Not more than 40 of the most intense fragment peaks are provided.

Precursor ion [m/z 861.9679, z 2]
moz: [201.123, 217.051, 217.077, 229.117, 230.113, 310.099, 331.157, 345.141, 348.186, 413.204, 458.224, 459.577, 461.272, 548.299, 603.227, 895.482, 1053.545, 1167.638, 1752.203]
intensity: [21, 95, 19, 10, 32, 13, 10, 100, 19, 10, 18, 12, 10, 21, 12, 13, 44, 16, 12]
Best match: TQDIVLGTSFLSINSK (confidence 99%)
Formula: C76H127N19O26 | Calculated mass: 1721.9200 Da | From protein: Erbin (ERBIN, Q96RT1) | Organism: Homo sapiens | Neutral mass: 1721.921 Da | Residues the ladder does not order: T1-Q2, V5-L6, G7-T8, S9-L11, N14-K16
Peak identities: 345.141 b3 | 1053.545 y10 | 230.113 b2 | 548.299 y5 | 201.123 internal LS | 348.186 y3 | 458.224 b4 | 895.482 y8 | 331.157 y3-NH3 | 461.272 y4 | 229.117 internal DI

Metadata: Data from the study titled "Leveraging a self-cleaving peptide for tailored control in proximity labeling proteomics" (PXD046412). Source organism: Homo sapiens. The study tests a T2A self-cleaving peptide and a non-cleavable mutant as matched controls for TurboID proximity labeling, so that the protein of interest is present in both experimental and control setups. It is applied to find interactors of the glucocorticoid receptor and the SARS-CoV-2 nucleocapsid and NSP7 proteins in doxycycline-inducible human cells. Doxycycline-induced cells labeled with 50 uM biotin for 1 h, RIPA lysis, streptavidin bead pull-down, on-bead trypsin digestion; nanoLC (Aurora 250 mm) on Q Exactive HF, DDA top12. Sample details: material: cells; extract: streptavidin pull-down of biotinylated proteins. The digesting enzyme was trypsin. Tandem mass spectra were obtained on Q Exactive HF. Peaks come from MaxQuant's processed lists, in which most multiply charged fragments are given as 1+.